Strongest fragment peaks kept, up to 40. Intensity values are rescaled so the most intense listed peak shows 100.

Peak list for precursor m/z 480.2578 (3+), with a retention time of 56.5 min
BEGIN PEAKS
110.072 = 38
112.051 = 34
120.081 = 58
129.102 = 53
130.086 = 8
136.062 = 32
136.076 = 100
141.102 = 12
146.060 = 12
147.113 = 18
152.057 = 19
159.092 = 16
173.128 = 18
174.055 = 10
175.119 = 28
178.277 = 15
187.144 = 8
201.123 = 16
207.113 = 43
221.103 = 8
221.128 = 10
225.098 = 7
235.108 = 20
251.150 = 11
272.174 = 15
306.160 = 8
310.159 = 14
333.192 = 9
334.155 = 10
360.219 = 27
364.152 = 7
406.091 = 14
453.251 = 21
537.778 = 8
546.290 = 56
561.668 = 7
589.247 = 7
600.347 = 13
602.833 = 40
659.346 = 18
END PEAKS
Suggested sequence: AYLWADKYRPR
Estimated probability: 0.99
Modifications: none; Chemical formula: C68H99N19O16; Calculated monoisotopic mass: 1437.7517 Da; Precursor mass error: -0.1 ppm; Explained intensity: 43%; Backbone bonds with an ion: 6 of 10; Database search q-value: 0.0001; Protein match: Splicing factor Cactin (Cactin, Q9CS00); Residues: 645-655; Taxon: Mus musculus; Observed mass: 1437.752 Da; Order not fixed by the main ion series: A1-Y2, A5-D6, K7-R9
Assignments:
- 136.08: imm. Y
- 159.09: imm. W
- 175.12: y1
- 207.11: a2
- 235.11: b2
- 272.17: y2
- 360.22: y5++
- 453.25: y7++
- 537.78: y8-NH3++
- 546.29: y8++
- 602.83: y9++

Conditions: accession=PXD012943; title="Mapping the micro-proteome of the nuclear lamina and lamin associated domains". Taxon: Mus musculus. Protein digestion was performed with trypsin. Instrument used: LTQ Orbitrap. Fragmentation used: HCD.